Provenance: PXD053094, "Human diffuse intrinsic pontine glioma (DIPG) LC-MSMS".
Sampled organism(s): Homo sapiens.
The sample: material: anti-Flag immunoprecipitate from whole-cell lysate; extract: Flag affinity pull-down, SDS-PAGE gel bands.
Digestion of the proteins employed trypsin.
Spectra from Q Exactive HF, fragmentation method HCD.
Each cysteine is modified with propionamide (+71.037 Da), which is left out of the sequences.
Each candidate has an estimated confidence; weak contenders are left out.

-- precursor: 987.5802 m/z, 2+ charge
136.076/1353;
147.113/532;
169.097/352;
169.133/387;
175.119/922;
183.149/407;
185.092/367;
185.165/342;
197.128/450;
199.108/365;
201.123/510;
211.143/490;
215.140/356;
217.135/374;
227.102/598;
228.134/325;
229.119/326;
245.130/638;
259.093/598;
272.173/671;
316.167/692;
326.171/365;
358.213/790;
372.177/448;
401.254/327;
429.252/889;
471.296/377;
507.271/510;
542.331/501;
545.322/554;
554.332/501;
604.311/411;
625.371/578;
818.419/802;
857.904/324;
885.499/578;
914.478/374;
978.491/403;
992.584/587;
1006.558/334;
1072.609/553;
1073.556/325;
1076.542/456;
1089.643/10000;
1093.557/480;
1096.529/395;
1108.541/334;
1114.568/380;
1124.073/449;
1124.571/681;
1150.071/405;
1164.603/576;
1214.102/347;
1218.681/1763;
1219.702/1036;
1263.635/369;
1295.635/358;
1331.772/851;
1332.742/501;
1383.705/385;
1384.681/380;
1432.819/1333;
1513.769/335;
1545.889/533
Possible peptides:
- APFLLTLEPPGPLPLVSGR	99%
PTMs: none
Molecular formula: C94H152N22O24
Share of listed intensity explained: 59%
Bonds covered: 9 of 18
Protein match: KICSTOR complex protein SZT2 (SZT2, Q5T011)
Location: 762-780
Precursor neutral mass: 1973.146 Da
Peak assignments:
m/z 175.119: y1
m/z 992.584: y10
m/z 1089.643: y11
m/z 545.322: y11++
m/z 1218.681: y12
m/z 1331.772: y13
m/z 1432.819: y14
m/z 1545.889: y15
m/z 169.097: b2
m/z 316.167: b3
m/z 429.252: b4
m/z 542.331: b5
m/z 885.499: b8
m/z 1072.609: y11-NH3
m/z 625.371: b6-H2O
m/z 401.254: a4
m/z 183.149: int PL-CO
m/z 197.128: int LT-H2O
m/z 199.108: int EP-CO
m/z 211.143: int PL
m/z 215.140: int LT
m/z 217.135: int PF-CO
m/z 227.102: int EP
m/z 245.130: int PF
m/z 358.213: int PFL
m/z 471.296: int PFLL